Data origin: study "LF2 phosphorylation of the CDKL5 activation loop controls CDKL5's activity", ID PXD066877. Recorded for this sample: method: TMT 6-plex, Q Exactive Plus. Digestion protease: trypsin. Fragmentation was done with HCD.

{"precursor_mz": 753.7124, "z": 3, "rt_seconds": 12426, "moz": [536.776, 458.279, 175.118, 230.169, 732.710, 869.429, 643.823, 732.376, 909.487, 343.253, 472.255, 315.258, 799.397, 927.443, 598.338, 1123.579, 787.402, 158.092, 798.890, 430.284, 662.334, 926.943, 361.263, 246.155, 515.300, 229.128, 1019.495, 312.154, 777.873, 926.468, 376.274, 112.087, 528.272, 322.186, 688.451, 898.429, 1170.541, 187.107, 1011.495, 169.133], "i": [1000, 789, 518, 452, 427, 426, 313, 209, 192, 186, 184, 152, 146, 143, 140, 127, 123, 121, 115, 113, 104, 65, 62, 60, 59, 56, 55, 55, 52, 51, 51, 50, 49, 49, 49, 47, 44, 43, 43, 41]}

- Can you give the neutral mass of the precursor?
  Applying (m/z − 1.00728) × 3 yields 2258.115 Da.

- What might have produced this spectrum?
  {"(tmt)-LDGM(ox)PVDVDEREQANVAR": 0.99}

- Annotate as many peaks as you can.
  [(536.776, "y9++"), (458.279, "b2+"), (175.118, "y1+"), (230.169, "intact tag"), (732.710, "prec-CH4SO+++ isotope"), (643.823, "y11++"), (732.376, "prec-CH4SO+++"), (909.487, "b7-CH4SO+"), (343.253, "b1+"), (472.255, "y8++"), (315.258, "a1+"), (799.397, "y14++"), (598.338, "b4-CH4SO+"), (1123.579, "b9-CH4SO+"), (787.402, "y7+"), (158.092, "y1-NH3+"), (430.284, "a2+"), (662.334, "b4+"), (246.155, "y2+"), (515.300, "b3+"), (229.128, "y2-NH3+"), (312.154, "internal PVD"), (926.468, "y8-NH3+"), (112.087, "imm R-NH3"), (1170.541, "y10-NH3+")]